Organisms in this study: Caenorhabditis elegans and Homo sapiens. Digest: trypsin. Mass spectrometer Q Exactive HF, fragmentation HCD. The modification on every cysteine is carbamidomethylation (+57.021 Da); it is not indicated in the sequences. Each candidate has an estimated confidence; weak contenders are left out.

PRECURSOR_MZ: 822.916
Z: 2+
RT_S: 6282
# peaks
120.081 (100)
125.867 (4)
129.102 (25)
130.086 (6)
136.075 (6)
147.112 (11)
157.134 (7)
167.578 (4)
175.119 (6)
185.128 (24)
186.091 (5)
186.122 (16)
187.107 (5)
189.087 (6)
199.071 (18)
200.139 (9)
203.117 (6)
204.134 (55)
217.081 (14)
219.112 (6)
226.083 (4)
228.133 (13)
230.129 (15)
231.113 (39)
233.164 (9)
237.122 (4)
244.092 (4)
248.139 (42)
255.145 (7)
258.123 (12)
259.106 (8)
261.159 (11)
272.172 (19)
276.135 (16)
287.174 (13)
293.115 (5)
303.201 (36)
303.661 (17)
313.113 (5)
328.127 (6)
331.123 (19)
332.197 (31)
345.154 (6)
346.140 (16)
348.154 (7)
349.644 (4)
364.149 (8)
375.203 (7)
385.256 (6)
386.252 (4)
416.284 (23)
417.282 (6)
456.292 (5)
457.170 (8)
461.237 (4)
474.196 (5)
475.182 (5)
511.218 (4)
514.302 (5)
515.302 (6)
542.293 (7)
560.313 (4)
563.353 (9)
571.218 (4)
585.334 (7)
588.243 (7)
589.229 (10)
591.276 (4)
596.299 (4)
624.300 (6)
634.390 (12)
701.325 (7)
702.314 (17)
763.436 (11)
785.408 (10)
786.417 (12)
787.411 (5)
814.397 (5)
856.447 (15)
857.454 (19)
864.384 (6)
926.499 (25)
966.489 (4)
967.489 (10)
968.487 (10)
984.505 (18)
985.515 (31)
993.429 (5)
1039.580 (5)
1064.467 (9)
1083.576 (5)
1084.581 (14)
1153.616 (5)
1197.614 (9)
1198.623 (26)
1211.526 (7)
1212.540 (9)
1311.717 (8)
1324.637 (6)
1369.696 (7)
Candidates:
1) QFSENIYEAFLVGK, probability 0.99
Modified residues: none
Chemical formula: C77H113N17O23
Explained intensity: 61%
Bonds covered: 11 of 13
Protein match: ATP-dependent RNA helicase DHX30 (DHX30, Q7L2E3)
Location: 981-994
Species: Homo sapiens
Fragment annotation: 120.081 -> F immonium, 129.102 -> y1-H2O, 130.086 -> y1-NH3, 136.075 -> Y immonium, 147.112 -> y1, 186.122 -> y2-H2O, 187.107 -> y2-NH3, 189.087 -> internal-SE-CO, 199.071 -> internal-SE-H2O, 200.139 -> internal-NI-CO, 204.134 -> y2, 217.081 -> internal-SE, 219.112 -> internal-AF, 226.083 -> internal-EN-H2O, 228.133 -> internal-NI, 233.164 -> internal-FL-CO, 244.092 -> internal-EN, 248.139 -> a2, 258.123 -> b2-H2O, 259.106 -> b2-NH3, 261.159 -> internal-FL, 276.135 -> b2, 293.115 -> internal-YE, 303.201 -> y3, 313.113 -> internal-SEN-H2O, 331.123 -> internal-SEN, 332.197 -> internal-AFL, 345.154 -> b3-H2O, 346.140 -> b3-NH3, 348.154 -> internal-EAF, 364.149 -> internal-FSE, 416.284 -> y4, 461.237 -> internal-EAFL, 474.196 -> b4-H2O, 475.182 -> b4-NH3, 511.218 -> internal-YEAF, 563.353 -> y5, 588.243 -> b5-H2O, 589.229 -> b5-NH3, 634.390 -> y6, 701.325 -> b6-H2O, 702.314 -> b6-NH3, 763.436 -> y7, 814.397 -> precursor-NH3(2+), 864.384 -> b7-H2O, 926.499 -> y8, 993.429 -> b8-H2O, 1039.580 -> y9, 1064.467 -> b9-H2O, 1153.616 -> y10, 1211.526 -> b10-H2O, 1212.540 -> b10-H2O 13C, 1369.696 -> y12